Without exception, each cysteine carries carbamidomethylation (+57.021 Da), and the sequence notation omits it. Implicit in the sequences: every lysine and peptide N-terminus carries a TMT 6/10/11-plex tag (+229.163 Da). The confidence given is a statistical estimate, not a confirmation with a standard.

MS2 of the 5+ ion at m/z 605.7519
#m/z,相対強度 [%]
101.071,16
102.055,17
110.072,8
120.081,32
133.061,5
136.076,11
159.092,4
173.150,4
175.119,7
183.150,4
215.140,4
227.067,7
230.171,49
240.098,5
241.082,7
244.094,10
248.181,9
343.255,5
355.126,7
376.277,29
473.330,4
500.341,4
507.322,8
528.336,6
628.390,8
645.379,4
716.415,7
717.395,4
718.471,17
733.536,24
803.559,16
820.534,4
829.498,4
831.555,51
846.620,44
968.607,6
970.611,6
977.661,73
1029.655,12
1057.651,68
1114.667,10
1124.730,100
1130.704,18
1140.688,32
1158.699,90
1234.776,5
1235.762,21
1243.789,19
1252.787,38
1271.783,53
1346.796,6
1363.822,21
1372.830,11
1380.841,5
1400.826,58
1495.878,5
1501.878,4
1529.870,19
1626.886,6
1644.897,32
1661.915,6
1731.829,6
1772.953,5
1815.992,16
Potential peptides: {"MKIPETLEEDQQFMLKK": 0.99}
Mods: only the fixed ones
Chemical formula: C125[13C]16H234N26[15N]4O37S2
Calculated mass: 3023.7211 Da
Precursor mass error: +0.7 ppm
Share of listed intensity explained: 84%
Precursor neutral mass: 3023.723 Da
Matched peaks: 1124.730 -> y5 | 1158.699 -> b6 | 977.661 -> y4 | 1057.651 -> b5 | 1400.826 -> b8 | 1271.783 -> b7 | 831.555 -> b3 | 230.171 -> whole tag | 846.620 -> y3 | 1252.787 -> y6 | 1644.897 -> b10 | 120.081 -> immonium F | 1140.688 -> b6-18 | 376.277 -> y1 | 733.536 -> y2 | 1235.762 -> y6-17 | 1363.822 -> y7-17 | 1243.789 -> a7 | 1529.870 -> b9 | 1130.704 -> a6 | 718.471 -> b2 | 102.055 -> immonium E | 101.071 -> immonium Q | 803.559 -> a3 | 1029.655 -> a5 | 1372.830 -> a8 | 244.094 -> internal DQ | 1626.886 -> b10-18 | 1380.841 -> y7 | 1772.953 -> b11 | 1495.878 -> y8 | 215.140 -> internal TL | 1501.878 -> a9

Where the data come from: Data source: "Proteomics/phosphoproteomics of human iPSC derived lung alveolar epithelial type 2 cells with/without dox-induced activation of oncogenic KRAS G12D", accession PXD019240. The biological material was derived from Homo sapiens. Recorded for this sample: strain: iPSC line with NKX2-1 GFP and SFTPC tdTomato reporters; material: iPSC-derived alveolar epithelial type 2 cells; genotype: doxycycline-inducible KRAS G12D in AAVS1; extract: whole proteome; tmt mix: doxycycline vs vehicle. Cleaved with trypsin. The peptides were measured on Q Exactive HF-X. The software merged each recognised isotope cluster into one peak at charge 1.